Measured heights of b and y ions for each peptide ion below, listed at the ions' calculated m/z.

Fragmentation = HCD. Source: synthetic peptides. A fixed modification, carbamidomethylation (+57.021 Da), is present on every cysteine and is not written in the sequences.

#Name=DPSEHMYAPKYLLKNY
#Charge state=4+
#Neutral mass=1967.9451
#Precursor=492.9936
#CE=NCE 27
#m/z	intensità	assegnazione
182.081	30	y(1)
213.087	12	b(2)
269.155	2	y(4)++
283.614	5	b(5)++
296.124	14	y(2)
300.119	2	b(3)
325.697	4	y(5)++
407.229	9	y(6)++
424.219	23	y(3)
440.529	3	b(11)+++
466.184	5	b(8)++
468.585	7	y(11)+++
514.271	17	y(12)+++
519.803	22	y(8)++
537.303	33	y(4)
555.321	17	y(9)++
557.285	6	y(13)+++
558.617	8	b(14)+++
566.221	6	b(5)
586.296	100	y(14)+++
618.647	35	y(15)+++
636.853	19	y(10)++
650.387	19	y(5)
702.373	8	y(11)++
770.903	4	y(12)++
813.451	14	y(6)
931.361	9	b(8)
1038.598	2	y(8)

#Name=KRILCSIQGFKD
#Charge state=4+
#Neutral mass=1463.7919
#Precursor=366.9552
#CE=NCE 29
#m/z	intensità	assegnazione
134.045	19	y(1)
205.108	7	y(3)++
233.618	4	y(4)++
256.189	9	b(4)++
262.140	96	y(2)
285.203	4	b(2)
297.648	2	y(5)++
336.205	30	b(5)++
379.721	100	b(6)++
398.287	3	b(3)
409.208	21	y(3)
436.263	34	b(7)++
466.230	92	y(4)
511.371	19	b(4)
594.288	15	y(5)
671.402	8	b(5)
758.434	27	b(6)

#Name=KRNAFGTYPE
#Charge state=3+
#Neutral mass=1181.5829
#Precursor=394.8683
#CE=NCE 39
#m/z	intensità	assegnazione
148.060	23	y(1)
200.127	1	b(3)++
235.645	2	b(4)++
245.113	100	y(2)
285.203	5	b(2)
309.180	4	b(5)++
337.690	4	b(6)++
388.214	5	b(7)++
399.246	4	b(3)
408.177	1	y(3)
469.746	1	b(8)++
470.283	8	b(4)
617.352	5	b(5)
674.373	11	b(6)
775.421	8	b(7)

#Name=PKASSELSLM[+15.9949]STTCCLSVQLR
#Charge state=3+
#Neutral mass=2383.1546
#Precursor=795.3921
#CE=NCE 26
#m/z	intensità	assegnazione
175.119	33	y(1)
226.155	25	b(2)
288.203	18	y(2)
297.192	11	b(3)
416.262	49	y(3)
457.253	15	b(9)++
515.330	30	y(4)
518.257	19	y(8)++
530.771	23	b(10)++
600.299	18	b(6)
602.362	87	y(5)
624.811	9	b(12)++
713.383	40	b(7)
715.446	64	y(6)
800.415	31	b(8)
875.477	88	y(7)
913.499	36	b(9)
1035.507	91	y(8)
1060.534	20	b(10)
1136.555	100	y(9)
1144.058	10	y(20)++
1237.603	23	y(10)
1324.635	36	y(11)

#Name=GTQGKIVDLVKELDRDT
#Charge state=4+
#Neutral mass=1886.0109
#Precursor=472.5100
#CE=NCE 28
#m/z	intensità	assegnazione
120.066	2	y(1)
159.076	30	b(2)
235.092	1	y(2)
287.135	3	b(3)
342.706	1	b(7)++
344.156	5	b(4)
363.536	1	y(9)+++
391.194	10	y(3)
400.219	1	b(8)++
434.902	2	y(11)+++
438.725	39	y(7)++
456.761	1	b(9)++
472.596	2	y(12)+++
488.259	24	y(8)++
499.615	2	b(14)+++
506.221	14	y(4)
515.294	4	y(13)+++
534.302	69	y(14)+++
544.801	37	y(9)++
551.649	1	b(15)+++
576.988	70	y(15)+++
585.336	28	b(6)
589.992	1	b(16)+++
602.314	100	y(10)++
610.670	3	y(16)+++
619.305	22	y(5)
651.849	37	y(11)++
684.404	2	b(7)
708.391	30	y(12)++
748.347	34	y(6)
772.438	2	y(13)++
799.431	2	b(8)
800.949	3	y(14)++
876.442	20	y(7)
912.515	1	b(9)
975.511	3	y(8)

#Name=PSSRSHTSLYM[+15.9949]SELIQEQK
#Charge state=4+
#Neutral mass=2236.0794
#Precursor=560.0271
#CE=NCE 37
#m/z	intensità	assegnazione
147.113	46	y(1)
185.092	13	b(2)
275.171	26	y(2)
326.662	5	b(6)++
377.186	18	b(7)++
404.214	23	y(3)
420.702	69	b(8)++
477.244	100	b(9)++
515.257	46	b(5)
532.273	46	y(4)
558.775	72	b(10)++
645.357	65	y(5)
652.316	17	b(6)
675.809	10	b(12)++
753.364	7	b(7)
758.441	55	y(6)
840.396	11	b(8)
887.483	8	y(7)
953.480	23	b(9)
974.515	6	y(8)
1116.543	12	b(10)
1121.551	5	y(9)

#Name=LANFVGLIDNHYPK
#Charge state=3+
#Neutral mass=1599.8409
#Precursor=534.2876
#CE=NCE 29
#m/z	intensità	assegnazione
147.113	11	y(1)
185.128	48	b(2)
244.166	24	y(2)
299.171	11	b(3)
407.229	9	y(3)
443.725	6	y(7)++
500.267	12	y(8)++
528.777	47	y(9)++
544.288	4	y(4)
578.311	42	y(10)++
651.846	29	y(11)++
658.331	8	y(5)
679.349	5	b(12)++
708.867	83	y(12)++
744.386	100	y(13)++
773.358	16	y(6)
886.442	16	y(7)
999.526	6	y(8)
1056.547	35	y(9)
1057.568	21	b(10)
1155.616	8	y(10)